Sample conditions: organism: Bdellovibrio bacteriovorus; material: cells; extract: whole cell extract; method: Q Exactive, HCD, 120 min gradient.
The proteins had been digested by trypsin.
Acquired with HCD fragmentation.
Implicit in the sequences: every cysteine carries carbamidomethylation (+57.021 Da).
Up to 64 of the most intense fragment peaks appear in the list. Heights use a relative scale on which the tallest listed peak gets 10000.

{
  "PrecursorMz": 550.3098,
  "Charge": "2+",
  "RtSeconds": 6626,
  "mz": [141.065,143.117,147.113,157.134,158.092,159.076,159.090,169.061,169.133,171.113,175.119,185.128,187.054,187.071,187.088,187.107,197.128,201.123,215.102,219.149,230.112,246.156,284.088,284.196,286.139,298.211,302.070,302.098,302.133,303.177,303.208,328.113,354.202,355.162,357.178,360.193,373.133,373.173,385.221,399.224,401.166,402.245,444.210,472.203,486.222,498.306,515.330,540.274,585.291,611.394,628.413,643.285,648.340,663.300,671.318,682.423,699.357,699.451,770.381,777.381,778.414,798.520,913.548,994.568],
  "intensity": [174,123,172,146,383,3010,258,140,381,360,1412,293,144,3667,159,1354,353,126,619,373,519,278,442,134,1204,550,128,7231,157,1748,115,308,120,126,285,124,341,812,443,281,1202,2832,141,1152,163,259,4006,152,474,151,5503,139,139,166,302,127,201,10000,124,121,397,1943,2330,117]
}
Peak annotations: 175.119 = y(1); 246.156 = y(2); 303.177 = y(3); 402.245 = y(4); 515.330 = y(5); 628.413 = y(6); 699.451 = y(7); 798.520 = y(8); 913.548 = y(9); 187.071 = b(2); 302.098 = b(3); 401.166 = b(4); 472.203 = b(5); 585.291 = b(6); 158.092 = y(1)-NH3; 385.221 = y(4)-NH3; 498.306 = y(5)-NH3; 682.423 = y(7)-NH3; 169.061 = b(2)-H2O; 284.088 = b(3)-H2O; 159.076 = a(2); 373.173 = a(4); 444.210 = a(5); 143.117 = internal-VA-CO; 157.134 = internal-AL-CO; 171.113 = internal-VA; 185.128 = internal-AL; 187.107 = internal-DV-CO; 215.102 = internal-DV; 284.196 = internal-VAL; 286.139 = internal-ADV; 298.211 = internal-ALL; 357.178 = internal-ADVA; 399.224 = internal-DVAL
Best candidate: DADVALLVGAR
Match probability: 0.90
Other contenders: LQDDLGLVAR (prob. 0.05)
Elemental formula: C47H82N14O16
Theoretical neutral mass: 1098.6033 Da
Mass error: +1.6 ppm
Cleavages seen: 9 of 10
Residues whose order the peaks leave open: D1-A2
Likely also present: HTVFGEVVEGMDVVK, charge 3, m/z 549.28; its peaks: 147.113 = y(1); 648.340 = y(6); 671.318 = b(6); 770.381 = b(7); 777.381 = y(7)